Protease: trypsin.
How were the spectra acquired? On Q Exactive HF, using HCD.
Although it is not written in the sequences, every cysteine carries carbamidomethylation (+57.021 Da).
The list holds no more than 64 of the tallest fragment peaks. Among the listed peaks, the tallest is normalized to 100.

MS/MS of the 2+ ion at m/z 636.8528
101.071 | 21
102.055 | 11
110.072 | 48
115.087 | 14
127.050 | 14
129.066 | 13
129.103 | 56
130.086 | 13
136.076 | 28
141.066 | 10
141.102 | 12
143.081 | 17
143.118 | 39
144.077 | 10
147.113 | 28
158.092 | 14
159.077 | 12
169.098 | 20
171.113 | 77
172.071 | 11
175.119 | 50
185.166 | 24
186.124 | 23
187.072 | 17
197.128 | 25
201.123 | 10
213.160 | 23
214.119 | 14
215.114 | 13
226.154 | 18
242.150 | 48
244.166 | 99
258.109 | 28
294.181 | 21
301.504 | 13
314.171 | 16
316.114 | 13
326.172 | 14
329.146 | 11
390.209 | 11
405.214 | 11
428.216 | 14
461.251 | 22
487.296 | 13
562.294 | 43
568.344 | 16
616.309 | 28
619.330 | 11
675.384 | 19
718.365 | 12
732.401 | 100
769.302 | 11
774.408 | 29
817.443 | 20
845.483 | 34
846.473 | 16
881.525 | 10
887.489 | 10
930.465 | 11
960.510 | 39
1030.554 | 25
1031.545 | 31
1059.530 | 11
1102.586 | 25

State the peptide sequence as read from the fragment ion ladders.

Neutral mass 1271.691 Da (precursor m/z 636.8528, 2+).

The y ions, taken from the C-terminus, build up from water plus a proton (19.018):
y1 175.119: +156.101 = R
y 390.209: +215.090 = a gap that could be N + T, or Q + S
y 461.251: +71.042 = A
y 562.294: +101.043 = T
y 675.384: +113.090 = L/I
y 732.401: +57.017 = G
y 845.483: +113.082 = L/I
y 960.510: +115.027 = D
y 1031.545: +71.035 = A
y 1102.586: +71.041 = A
Interval from the last y ion to the full peptide (MH+): 170.11 = a gap that could be A + V, or G + L/I

b series (read from the N-terminus; start 1.007, a proton):
b2 171.113: +170.106 = a gap that could be A + V, or G + L/I
b3 242.150: +71.037 = A
b 428.216: +186.066 = a gap that could be W, or A + D, or E + G

So far the sequence reads <gap 170.106>AADLGLTA<gap 215.090>R, with masses in place of the unread parts. Each L may be isoleucine.

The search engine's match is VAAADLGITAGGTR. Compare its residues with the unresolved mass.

170.106: VA, 170.106 by calculation
215.090: GGT, 215.091 by calculation
Peptide mass: 1271.683 Da (calculated).

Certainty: confident, 99%
Interpreted peaks:
mz,ion
175.119,y1
390.209,y4
461.251,y5
562.294,y6
675.384,y7
732.401,y8
845.483,y9
960.510,y10
1031.545,y11
1102.586,y12
171.113,b2
242.150,b3
428.216,b5
158.092,y1-NH3
143.118,a2
214.119,int. AAA
258.109,int. AAD
329.146,int. AAAD